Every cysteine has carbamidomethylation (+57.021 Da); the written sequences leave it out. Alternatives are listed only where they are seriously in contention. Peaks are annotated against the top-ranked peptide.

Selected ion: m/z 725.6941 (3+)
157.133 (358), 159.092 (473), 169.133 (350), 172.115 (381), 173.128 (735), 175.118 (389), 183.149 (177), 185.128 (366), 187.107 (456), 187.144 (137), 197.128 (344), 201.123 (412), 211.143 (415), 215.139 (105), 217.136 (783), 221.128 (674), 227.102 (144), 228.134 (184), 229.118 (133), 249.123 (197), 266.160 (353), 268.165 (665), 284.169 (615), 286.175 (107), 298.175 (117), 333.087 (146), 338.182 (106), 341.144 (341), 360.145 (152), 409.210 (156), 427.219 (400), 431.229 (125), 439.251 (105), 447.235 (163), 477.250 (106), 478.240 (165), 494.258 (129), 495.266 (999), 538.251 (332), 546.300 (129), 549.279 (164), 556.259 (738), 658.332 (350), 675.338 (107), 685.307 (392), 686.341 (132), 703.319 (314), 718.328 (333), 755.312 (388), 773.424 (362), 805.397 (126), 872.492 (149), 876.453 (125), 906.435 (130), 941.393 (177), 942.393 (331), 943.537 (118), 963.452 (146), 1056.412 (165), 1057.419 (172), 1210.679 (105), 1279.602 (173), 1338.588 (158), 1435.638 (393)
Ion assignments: 284.17 (y2 +HK); 495.27 (y4 +PN); 658.33 (y5 +Y); 805.40 (y6 +F); 906.44 (y7 +T); 197.13 (b2 +[Delta:H(2)C(2)]-LG); 298.18 (b3 +T); 427.22 (b4 +E); 556.26 (b5 +E); 703.32 (b6 +F); 266.16 (y2-H2O); 478.24 (y4-NH3); 409.21 (b4-H2O); 538.25 (b5-H2O); 685.31 (b6-H2O); 169.13 (a2); 675.34 (a6); 439.25 (PLID internal)
Candidates: {"[Delta:H(2)C(2)]-LGTEEFPLIDQTFYPNHK": "90%"}
PTMs: an acetaldehyde adduct on the N-terminus; Error: -3.7 ppm; Intensity explained: 33%; Cleavages seen: 10 of 17; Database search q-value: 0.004; Protein's organism: Felis catus; Order not fixed by the main ion series: L1-G2, P7-Q11, P15-N16, H17-K18

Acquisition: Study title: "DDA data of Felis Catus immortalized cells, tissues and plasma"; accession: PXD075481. Taxon: Felis catus. Resource study building a PeptideAtlas of the domestic cat proteome from immortalized feline cell lines, several tissues and serum using DDA proteomics. Tissues come from a single healthy cat, acquired as technical replicate runs; the aim is identification coverage, not comparison between groups. Recorded for this sample: material: brain tissue; health: healthy. The protease here was trypsin. Precursors were fragmented using HCD; instrument: Q Exactive HF.